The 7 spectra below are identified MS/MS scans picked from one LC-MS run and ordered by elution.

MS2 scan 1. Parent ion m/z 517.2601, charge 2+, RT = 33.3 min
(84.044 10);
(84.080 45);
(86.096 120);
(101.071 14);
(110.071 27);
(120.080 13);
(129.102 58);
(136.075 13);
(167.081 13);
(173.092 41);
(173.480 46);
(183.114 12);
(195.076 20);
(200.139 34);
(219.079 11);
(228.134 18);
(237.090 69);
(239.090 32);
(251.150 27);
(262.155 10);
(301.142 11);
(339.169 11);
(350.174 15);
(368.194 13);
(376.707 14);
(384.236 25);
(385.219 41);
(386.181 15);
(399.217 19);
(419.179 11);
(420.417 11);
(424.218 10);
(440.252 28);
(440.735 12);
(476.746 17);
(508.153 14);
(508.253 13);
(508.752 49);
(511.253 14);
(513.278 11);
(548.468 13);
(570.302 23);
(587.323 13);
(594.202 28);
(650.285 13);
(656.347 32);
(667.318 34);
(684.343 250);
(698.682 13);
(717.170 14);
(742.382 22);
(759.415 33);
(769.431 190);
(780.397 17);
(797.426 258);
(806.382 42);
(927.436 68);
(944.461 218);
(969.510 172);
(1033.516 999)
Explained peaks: immonium E-18 = 84.044, immonium L/I = 86.096, y2-64 = 173.092, a2 = 200.139, y2-18 = 219.079, b2 = 228.134, y2 = 237.090, y3 = 350.174, b3 = 384.236, b7^2 = 399.217, parent-18^2 = 508.253, b4 = 513.278, b5 = 570.302, y6 = 650.285, a6 = 656.347, b6-17 = 667.318, b6 = 684.343, y7-64 = 742.382, a7 = 769.431, b7-17 = 780.397, b7 = 797.426, y7 = 806.382, b8-17 = 927.436, b8 = 944.461, parent = 1033.516
Peptide candidates:
1. NLREGNIM(ox)A, probability 0.99

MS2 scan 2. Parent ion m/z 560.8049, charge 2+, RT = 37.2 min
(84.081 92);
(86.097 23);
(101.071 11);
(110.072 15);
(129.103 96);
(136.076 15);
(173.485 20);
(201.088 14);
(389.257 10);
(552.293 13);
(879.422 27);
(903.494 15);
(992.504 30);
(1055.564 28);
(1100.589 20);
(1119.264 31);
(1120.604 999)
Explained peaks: immonium K-17 = 84.081, immonium L/I = 86.097, immonium Q = 101.071, y2-17 = 201.088, b3 = 389.257, parent-17^2 = 552.293, y8 = 879.422, b8 = 903.494, y9 = 992.504, parent = 1120.604
Peptide candidates:
1. KLFKVDGDQA, probability 0.90

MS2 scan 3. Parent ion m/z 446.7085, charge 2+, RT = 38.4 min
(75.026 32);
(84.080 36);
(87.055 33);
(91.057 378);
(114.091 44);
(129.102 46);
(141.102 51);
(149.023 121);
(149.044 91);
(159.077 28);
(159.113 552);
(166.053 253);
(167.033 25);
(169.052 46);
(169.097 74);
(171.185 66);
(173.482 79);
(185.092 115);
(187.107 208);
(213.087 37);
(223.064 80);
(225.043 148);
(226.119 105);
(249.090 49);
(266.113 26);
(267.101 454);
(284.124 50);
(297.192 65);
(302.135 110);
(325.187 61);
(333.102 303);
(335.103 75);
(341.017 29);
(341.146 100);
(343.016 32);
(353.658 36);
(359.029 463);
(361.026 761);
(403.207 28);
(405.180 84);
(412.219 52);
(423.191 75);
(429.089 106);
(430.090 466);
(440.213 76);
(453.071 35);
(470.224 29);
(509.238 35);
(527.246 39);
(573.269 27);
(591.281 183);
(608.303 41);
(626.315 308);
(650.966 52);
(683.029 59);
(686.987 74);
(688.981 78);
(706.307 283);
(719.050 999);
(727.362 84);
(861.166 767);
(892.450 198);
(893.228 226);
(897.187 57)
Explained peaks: a2 = 159.113, y1 = 166.053, b2-18 = 169.097, b2 = 187.107, internal PAG = 226.119, y2-18 = 249.090, y2 = 267.101, b3-18 = 284.124, b3 = 302.135, internal PAGV = 325.187, internal DPAG = 341.146, y4-18 = 405.180, y4 = 423.191, b5 = 470.224, b6-18 = 509.238, b6 = 527.246, y6-18 = 573.269, y6 = 591.281, b7-18 = 608.303, b7 = 626.315, y7 = 706.307, b8 = 727.362
Peptide candidates:
1. SVDPAGVTM(ox), probability 0.99

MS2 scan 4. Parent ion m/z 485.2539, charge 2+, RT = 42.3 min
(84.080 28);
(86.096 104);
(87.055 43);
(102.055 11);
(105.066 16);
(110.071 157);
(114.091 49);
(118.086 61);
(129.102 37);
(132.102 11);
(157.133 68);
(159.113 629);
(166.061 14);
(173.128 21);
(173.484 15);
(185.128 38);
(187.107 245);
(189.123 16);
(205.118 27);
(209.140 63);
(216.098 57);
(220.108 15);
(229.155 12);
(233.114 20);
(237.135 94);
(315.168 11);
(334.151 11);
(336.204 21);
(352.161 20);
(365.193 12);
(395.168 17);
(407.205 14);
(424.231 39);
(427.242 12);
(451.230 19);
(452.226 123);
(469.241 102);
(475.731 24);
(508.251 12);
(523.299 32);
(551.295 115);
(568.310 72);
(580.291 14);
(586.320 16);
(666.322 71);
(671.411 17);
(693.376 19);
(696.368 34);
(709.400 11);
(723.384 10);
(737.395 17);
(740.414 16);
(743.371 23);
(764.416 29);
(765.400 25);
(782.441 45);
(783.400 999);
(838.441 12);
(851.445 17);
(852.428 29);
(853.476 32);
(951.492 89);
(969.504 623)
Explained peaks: immonium H = 110.071, y1 = 118.086, a2 = 159.113, b2 = 187.107, internal VH-28 = 209.140, internal SQ = 216.098, y2 = 233.114, internal VH = 237.135, internal VSQ = 315.168, internal VHV = 336.204, internal HVD = 352.161, internal QVH = 365.193, y4-18 = 451.230, internal SQVH = 452.226, y4 = 469.241, y5 = 568.310, y6 = 696.368, a7 = 709.400, b7 = 737.395, y7 = 783.400, b8 = 852.428, parent = 969.504
Peptide candidates:
1. SVSQVHVDV, probability 0.99

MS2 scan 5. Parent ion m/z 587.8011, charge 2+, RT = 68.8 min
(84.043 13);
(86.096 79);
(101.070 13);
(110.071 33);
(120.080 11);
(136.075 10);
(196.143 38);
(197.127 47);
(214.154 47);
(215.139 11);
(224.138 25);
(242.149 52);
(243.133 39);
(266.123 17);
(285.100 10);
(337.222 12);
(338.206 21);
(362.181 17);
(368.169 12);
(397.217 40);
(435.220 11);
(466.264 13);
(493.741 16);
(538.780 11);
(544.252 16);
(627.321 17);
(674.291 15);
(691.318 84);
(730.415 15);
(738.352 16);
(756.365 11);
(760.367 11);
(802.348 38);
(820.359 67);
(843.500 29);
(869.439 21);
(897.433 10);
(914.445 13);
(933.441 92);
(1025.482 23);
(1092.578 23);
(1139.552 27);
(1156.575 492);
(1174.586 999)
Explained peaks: immonium E-18 = 84.043, immonium L/I = 86.096, a1 = 101.070, immonium H = 110.071, immonium F = 120.080, a2 = 214.154, b2-18 = 224.138, b2 = 242.149, y2-17 = 243.133, b3-18 = 337.222, b3-17 = 338.206, y3 = 397.217, b4-18 = 466.264, y4 = 544.252, y5-64 = 627.321, y5-17 = 674.291, y5 = 691.318, y6-64 = 756.365, b6-18 = 760.367, y6-18 = 802.348, y6 = 820.359, y7 = 933.441, b8-18 = 1025.482, parent = 1174.586
Peptide candidates:
1. QLLEFM(ox)HQL, probability 0.99

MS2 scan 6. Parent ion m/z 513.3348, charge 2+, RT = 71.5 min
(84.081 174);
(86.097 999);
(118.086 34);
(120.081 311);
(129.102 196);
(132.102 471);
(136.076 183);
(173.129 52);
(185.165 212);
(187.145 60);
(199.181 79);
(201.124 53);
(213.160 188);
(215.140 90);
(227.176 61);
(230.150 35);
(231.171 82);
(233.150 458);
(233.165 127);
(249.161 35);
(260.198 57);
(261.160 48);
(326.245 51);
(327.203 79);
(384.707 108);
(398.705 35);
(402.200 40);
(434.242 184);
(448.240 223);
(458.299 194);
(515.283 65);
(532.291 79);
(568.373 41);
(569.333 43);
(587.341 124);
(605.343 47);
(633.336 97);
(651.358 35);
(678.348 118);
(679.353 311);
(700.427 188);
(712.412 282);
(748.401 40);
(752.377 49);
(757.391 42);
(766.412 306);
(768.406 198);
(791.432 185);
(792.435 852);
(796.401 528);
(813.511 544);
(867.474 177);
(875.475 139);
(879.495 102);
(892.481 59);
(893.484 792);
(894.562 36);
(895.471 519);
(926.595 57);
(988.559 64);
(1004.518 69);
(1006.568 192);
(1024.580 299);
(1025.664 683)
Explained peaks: immonium K-17 = 84.081, immonium L/I = 86.097, y1 = 132.102, a2 = 185.165, b2 = 213.160, y2 = 260.198, b3 = 326.245, internal PTK = 327.203, y4 = 458.299, b5 = 568.373, y5-18 = 569.333, y5 = 587.341, y6 = 700.427, y7 = 813.511, b8 = 894.562, y8 = 926.595, parent = 1025.664
Peptide candidates:
1. VLILEPTKI, probability 0.99
Probably co-isolated: KASDLYITL, 2+, precursor 512.29. Ions: y2 = 233.150, b4 = 402.200, b5 = 515.283, b6 = 678.348, b7 = 791.432, b8 = 892.481

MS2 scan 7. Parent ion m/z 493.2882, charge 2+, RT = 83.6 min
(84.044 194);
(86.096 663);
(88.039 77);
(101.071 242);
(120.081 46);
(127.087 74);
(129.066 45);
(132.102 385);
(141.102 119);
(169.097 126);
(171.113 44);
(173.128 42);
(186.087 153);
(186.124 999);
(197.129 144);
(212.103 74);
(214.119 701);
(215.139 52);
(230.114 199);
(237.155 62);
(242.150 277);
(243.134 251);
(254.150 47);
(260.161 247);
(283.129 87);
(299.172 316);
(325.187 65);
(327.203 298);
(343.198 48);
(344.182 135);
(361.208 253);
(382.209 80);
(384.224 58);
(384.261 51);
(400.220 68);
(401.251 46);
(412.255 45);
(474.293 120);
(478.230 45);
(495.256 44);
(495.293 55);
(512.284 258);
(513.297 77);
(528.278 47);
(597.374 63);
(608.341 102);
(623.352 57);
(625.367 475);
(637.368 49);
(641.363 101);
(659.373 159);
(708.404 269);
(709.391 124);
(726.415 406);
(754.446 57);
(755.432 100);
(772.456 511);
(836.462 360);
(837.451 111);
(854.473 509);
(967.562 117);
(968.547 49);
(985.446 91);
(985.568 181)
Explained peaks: immonium Q-17 = 84.044, immonium L/I = 86.096, immonium Q = 101.071, y1 = 132.102, internal IG = 171.113, internal GQ = 186.087, a2 = 186.124, internal IT-18 = 197.129, internal TQ-18 = 212.103, b2 = 214.119, internal IT = 215.139, internal TQ = 230.114, y2-18 = 242.150, y2-17 = 243.134, y2 = 260.161, internal IGQ = 299.172, b3 = 327.203, y3-18 = 343.198, y3-17 = 344.182, y3 = 361.208, b4 = 384.224, internal GQIT = 400.220, internal IGQI = 412.255, y4 = 474.293, b5-17 = 495.256, b5 = 512.284, a6 = 597.374, b6-17 = 608.341, b6 = 625.367, y6-18 = 641.363, y6 = 659.373, b7-18 = 708.404, b7-17 = 709.391, b7 = 726.415, y7-18 = 754.446, y7-17 = 755.432, y7 = 772.456, b8-18 = 836.462, b8-17 = 837.451, b8 = 854.473, parent = 985.568
Peptide candidates:
1. NVIGQITQL, probability 0.99

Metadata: Sample source (organism): Homo sapiens. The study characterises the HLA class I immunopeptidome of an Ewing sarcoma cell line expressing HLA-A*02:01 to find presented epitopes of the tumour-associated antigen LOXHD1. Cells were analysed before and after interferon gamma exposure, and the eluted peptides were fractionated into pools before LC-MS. The peptides under study were measured in the absence of a protease digestion step. MS used: Orbitrap Fusion.